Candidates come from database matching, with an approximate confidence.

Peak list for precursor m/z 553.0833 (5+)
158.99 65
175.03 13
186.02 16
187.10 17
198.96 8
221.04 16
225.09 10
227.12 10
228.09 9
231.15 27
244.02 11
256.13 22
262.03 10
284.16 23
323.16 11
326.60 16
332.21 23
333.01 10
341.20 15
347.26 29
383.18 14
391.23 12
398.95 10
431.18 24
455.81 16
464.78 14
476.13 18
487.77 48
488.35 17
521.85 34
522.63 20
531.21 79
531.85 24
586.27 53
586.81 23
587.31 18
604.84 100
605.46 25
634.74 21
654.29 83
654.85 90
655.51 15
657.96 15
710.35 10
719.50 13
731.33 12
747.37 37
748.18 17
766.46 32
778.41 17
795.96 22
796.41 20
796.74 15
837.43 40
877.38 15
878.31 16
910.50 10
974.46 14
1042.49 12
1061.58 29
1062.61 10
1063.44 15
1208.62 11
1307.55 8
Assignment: VKHW[Oxidation]ITFNEPWVFSHAGYDVGKK - more likely than not, 65%; alternatively VKH[Oxidation]WITFNEPWVFSHAGYDVGKK - less likely, 10%
The site of the modification is ambiguous.
Peak annotations under the best match:
158.99 65 imm. W
175.03 13 ?
186.02 16 ?
187.10 17 ?
198.96 8 ?
221.04 16 ?
225.09 10 ?
227.12 10 ?
228.09 9 ?
231.15 27 ?
244.02 11 ?
256.13 22 ?
262.03 10 ?
284.16 23 b4^2+
323.16 11 ?
326.60 16 ?
332.21 23 y3
333.01 10 ?
341.20 15 ?
347.26 29 b3-H2O
383.18 14 ?
391.23 12 b6^2+
398.95 10 ?
431.18 24 y4
455.81 16 ?
464.78 14 b7^2+
476.13 18 ?
487.77 48 y9^2+
488.35 17 ?
521.85 34 b8^2+
522.63 20 ?
531.21 79 y14^3+ or y10^2+
531.85 24 ?
586.27 53 b9^2+
586.81 23 ?
587.31 18 ?
604.84 100 y11^2+
605.46 25 ?
634.74 21 b10^2+
654.29 83 y12^2+
654.85 90 ?
655.51 15 ?
657.96 15 ?
710.35 10 ?
719.50 13 ?
731.33 12 ?
747.37 37 y13^2+
748.18 17 ?
766.46 32 y7
778.41 17 ?
795.96 22 y14^2+
796.41 20 ?
796.74 15 ?
837.43 40 y8
877.38 15 ?
878.31 16 ?
910.50 10 b7-H2O
974.46 14 y9
1042.49 12 b8
1061.58 29 y10
1062.61 10 y10 M+1
1063.44 15 ?
1208.62 11 y11
1307.55 8 y12

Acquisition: The analysed material came from Arabidopsis thaliana. Sample details: material: seedlings (2-week-old); extract: anti-GFP immunoprecipitate. Protease: trypsin. Instrument = Orbitrap Fusion. Fragment tolerance: 0.5 m/z.